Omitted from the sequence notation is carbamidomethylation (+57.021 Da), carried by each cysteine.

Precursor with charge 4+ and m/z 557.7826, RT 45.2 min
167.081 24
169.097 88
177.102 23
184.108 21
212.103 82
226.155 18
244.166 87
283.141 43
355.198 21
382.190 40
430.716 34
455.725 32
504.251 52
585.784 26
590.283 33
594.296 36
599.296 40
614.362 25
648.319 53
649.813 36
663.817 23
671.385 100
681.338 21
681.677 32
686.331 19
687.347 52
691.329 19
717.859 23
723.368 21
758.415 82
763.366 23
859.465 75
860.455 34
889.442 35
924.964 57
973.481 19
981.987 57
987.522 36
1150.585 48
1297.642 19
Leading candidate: APPNATLEHFYQTSGK[GG]QPK, 99%
Modified residues: a diglycine remnant of ubiquitin on K16
Molecular formula: C99H150N28O31
Cleavages seen: 13 of 18
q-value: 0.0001
Fragment annotation: 169.097 b2, 184.108 int(PN-CO), 212.103 int(PN), 226.155 y2-H2O, 244.166 y2, 283.141 int(PNA), 355.198 y3-NH3, 614.362 y4, 671.385 y5, 687.347 y17+++, 717.859 y11++, 758.415 y6, 859.465 y7, 889.442 y14++, 924.964 y15++, 973.481 y16-NH3++, 981.987 y16++, 987.522 y8, 1150.585 y9, 1297.642 y10

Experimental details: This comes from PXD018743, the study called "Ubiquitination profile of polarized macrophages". The sample comes from Mus musculus. Conditions of this sample: material: macrophages; treatment: interleukin-4; extract: K-ε-GG ubiquitin remnant peptide enrichment. Digested with trypsin. Setup: Q Exactive, HCD.